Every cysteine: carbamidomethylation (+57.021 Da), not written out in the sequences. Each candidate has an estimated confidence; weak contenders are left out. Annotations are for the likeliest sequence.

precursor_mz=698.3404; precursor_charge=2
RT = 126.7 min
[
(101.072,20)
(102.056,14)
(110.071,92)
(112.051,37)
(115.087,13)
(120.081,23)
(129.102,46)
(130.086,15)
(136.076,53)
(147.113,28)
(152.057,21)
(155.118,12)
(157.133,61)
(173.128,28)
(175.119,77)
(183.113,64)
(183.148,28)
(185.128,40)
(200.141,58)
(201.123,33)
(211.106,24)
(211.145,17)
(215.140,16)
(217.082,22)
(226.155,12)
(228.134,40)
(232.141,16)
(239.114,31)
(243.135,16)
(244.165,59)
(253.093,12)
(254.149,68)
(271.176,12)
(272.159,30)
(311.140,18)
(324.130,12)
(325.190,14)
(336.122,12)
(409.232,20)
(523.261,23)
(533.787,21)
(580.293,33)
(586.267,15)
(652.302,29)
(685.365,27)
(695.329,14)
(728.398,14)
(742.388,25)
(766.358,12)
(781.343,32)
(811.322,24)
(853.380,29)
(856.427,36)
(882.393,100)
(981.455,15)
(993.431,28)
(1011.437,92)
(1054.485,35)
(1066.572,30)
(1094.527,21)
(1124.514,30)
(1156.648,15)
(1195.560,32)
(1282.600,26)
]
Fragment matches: y1 = 175.12 | y2 = 232.14 | y4 = 523.26 | y5 = 652.30 | y6 = 781.34 | y7 = 882.39 | y8 = 1011.44 | y9 = 1124.51 | y10 = 1195.56 | y11 = 1282.60 | b2 = 201.12 | b3 = 272.16 | y8-18 = 993.43 | b2-18 = 183.11 | b3-18 = 254.15 | a2 = 173.13 | a3 = 244.17 | internal-LE-28 = 215.14 | internal-LE = 243.14 | immonium Q = 101.07 | immonium E = 102.06 | immonium Y = 136.08
Best match: ISALETEEQYGR (0.99)
Elemental formula: C59H94N16O23 | Intensity explained: 45% | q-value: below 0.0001 | Protein: Matrin 3-like 1.1 isoform X1 (matr3l1.1, A0AC58H6C7) | Order not fixed by the main ion series: Q9-Y10
Further peaks fit a co-eluting peptide: ALVGNEASEELQSADGNPHR (3+, m/z 698.67): b2 = 185.13 | y3 = 409.23 | y5 = 580.29 | y7 = 766.36 | y10 = 1094.53

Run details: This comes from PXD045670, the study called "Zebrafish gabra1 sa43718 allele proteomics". Source species: Danio rerio. Recorded for this sample: material: whole brain homogenate. Digestion was done with trypsin. Acquired on Q Exactive.